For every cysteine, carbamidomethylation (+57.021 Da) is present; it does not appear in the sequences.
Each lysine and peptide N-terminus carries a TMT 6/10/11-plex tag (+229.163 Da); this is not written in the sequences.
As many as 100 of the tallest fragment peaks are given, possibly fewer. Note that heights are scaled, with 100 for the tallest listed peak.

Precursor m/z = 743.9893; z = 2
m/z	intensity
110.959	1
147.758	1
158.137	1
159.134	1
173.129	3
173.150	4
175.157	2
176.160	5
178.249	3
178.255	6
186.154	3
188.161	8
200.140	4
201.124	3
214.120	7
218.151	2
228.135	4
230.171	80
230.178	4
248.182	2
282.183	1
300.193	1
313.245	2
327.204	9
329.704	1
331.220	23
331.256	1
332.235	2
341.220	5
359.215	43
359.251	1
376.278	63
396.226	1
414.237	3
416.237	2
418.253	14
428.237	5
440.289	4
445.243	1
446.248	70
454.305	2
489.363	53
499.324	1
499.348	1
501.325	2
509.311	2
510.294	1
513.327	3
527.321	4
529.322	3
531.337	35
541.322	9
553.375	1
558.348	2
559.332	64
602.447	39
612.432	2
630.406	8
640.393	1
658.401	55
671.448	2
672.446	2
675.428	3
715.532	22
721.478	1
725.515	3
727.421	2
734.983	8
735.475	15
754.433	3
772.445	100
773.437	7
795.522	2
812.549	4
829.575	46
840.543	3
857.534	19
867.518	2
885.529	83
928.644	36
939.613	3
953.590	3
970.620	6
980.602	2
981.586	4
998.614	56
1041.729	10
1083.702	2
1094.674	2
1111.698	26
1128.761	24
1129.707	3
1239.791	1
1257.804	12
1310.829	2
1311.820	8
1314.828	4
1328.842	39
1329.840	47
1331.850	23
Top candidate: ESIVNLLLK, probability 99%
Modifications: only the fixed ones | Calculated mass: 1485.9536 Da | Explained intensity: 81% | Bonds covered: 8 of 8 | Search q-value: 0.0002 | Protein: UspA domain protein (Dhaf_1164, B8G108) | Species: Desulfitobacterium hafniense | Neutral mass: 1485.964 Da | Residues the ladder does not order: none
Fragment ions:
173.129 → internal SI-CO
200.140 → internal NL-CO
201.124 → internal SI
214.120 → internal VN
228.135 → internal NL
230.171 → whole tag
282.183 → internal SIV-H2O
300.193 → internal SIV
327.204 → internal IVN
331.220 → a1
341.220 → internal NLL
359.215 → b1
359.251 → y1-NH3
376.278 → y1
414.237 → internal SIVN
418.253 → a2
428.237 → b2-H2O
440.289 → internal IVNL
446.248 → b2
454.305 → internal NLLL
489.363 → y2
531.337 → a3
541.322 → b3-H2O
559.332 → b3
602.447 → y3
630.406 → a4
640.393 → b4-H2O
658.401 → b4
715.532 → y4
734.983 → parent-H2O^2
735.475 → parent-NH3^2
754.433 → b5-H2O
772.445 → b5
812.549 → y5-NH3
829.575 → y5
857.534 → a6
867.518 → b6-H2O
885.529 → b6
928.644 → y6
970.620 → a7
980.602 → b7-H2O
981.586 → b7-NH3
998.614 → b7
1041.729 → y7
1083.702 → a8
1094.674 → b8-NH3
1111.698 → b8
1128.761 → y8

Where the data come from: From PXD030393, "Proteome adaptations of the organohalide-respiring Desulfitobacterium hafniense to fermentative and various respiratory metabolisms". The biological source of the sample is Desulfitobacterium hafniense DCB-2. Conditions of this sample: strain: DCB-2; material: cells; extract: OFF-Gel peptide fraction; fraction: 07. The digest was prepared with trypsin. The spectra come from Orbitrap Fusion Lumos, and fragmentation was by HCD.